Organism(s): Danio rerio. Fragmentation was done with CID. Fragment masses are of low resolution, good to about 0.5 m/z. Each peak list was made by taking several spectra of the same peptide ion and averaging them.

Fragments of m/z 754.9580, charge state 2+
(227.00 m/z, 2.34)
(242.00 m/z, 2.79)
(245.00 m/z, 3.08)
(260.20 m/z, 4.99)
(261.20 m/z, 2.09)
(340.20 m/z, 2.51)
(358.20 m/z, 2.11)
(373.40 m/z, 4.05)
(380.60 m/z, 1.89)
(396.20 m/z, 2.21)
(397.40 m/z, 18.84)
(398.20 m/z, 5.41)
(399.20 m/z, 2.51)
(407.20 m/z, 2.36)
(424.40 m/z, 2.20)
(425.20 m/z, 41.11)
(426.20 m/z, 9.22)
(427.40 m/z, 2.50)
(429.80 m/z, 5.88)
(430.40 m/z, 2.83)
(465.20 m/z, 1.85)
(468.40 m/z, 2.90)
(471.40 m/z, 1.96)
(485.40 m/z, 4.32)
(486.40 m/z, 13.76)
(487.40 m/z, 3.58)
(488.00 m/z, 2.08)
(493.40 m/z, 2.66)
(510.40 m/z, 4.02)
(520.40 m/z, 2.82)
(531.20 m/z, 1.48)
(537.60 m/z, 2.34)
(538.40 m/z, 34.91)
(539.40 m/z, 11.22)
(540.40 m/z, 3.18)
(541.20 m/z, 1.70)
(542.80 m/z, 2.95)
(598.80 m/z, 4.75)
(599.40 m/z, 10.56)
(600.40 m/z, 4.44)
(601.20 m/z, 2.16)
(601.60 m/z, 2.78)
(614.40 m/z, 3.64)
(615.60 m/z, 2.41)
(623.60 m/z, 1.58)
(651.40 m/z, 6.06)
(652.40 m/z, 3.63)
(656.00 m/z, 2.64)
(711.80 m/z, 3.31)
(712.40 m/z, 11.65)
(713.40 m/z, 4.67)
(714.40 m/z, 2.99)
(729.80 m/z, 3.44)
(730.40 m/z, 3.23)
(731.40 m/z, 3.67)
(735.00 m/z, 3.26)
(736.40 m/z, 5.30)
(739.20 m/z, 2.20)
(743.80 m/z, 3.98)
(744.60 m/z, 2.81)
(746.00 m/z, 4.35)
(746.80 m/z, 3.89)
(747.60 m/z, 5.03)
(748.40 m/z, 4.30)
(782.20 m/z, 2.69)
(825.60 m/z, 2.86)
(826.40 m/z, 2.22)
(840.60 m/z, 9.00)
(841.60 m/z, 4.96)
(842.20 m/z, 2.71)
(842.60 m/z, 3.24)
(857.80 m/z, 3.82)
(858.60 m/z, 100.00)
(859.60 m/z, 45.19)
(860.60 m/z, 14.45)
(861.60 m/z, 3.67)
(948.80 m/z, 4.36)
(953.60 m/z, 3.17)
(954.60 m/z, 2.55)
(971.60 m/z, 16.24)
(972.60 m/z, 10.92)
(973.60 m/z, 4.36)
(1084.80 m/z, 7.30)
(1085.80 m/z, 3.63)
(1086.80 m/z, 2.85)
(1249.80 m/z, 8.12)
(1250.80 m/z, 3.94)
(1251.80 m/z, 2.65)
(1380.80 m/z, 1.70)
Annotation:
ion	m/z
y7	858.60
y7 iso1	859.60
b4	425.20
b5	538.40
a4	397.40
y8	971.60
y4	486.40
b5 iso1	539.40
y8 iso1	972.60
y10^2	599.40
b4 iso1	426.20
y7-H2O	840.60
b11	1249.80
y9	1084.80
b6	651.40
y2	260.20
a5	510.40
b11 iso1	1250.80
y5	614.40
y9 iso1	1085.80
y4 iso1	487.40
y8-H2O	953.60
y4-H2O	468.40
b5-H2O	520.40
b4-H2O	407.20
Proposed peptide: Q[Gln->pyro-Glu]SLILLPFKPELK (confidence 99%)
Mods: cyclisation to pyroglutamate on Q1
Matched intensity: 63%
Cleavages seen: 7 of 12